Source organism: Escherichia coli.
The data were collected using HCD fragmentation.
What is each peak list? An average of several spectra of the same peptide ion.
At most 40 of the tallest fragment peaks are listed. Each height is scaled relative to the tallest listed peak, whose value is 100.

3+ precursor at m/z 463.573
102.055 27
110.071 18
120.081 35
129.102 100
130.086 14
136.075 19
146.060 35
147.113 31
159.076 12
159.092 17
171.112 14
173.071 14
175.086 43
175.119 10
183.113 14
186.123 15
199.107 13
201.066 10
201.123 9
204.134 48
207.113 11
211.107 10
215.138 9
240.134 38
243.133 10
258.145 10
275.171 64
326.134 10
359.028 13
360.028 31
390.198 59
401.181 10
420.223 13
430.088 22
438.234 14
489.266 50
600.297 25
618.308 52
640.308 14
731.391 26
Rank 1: E[Oxidation]KPTWLEVDAGK
Certainty: firm, 99%
PTMs: oxidation on E1 | Elemental formula: C62H97N15O21 | Calculated monoisotopic mass: 1387.6983 Da | Share of listed intensity explained: 61% | Species: Escherichia coli | Order not fixed by the main ion series: E1-W5
Annotated peaks:
129.10	y1-18
275.17	y3
390.20	y4
618.31	y6
489.27	y5
204.13	y2
147.11	y1
102.06	Imm-E
731.39	y7
600.30	y6-18
159.09	Imm-W
186.12	y2-18
171.11	internal-PT-28
640.31	b5-18
130.09	y1-17
199.11	internal-PT
258.15	y3-17
243.13	internal-LE
215.14	internal-LE-28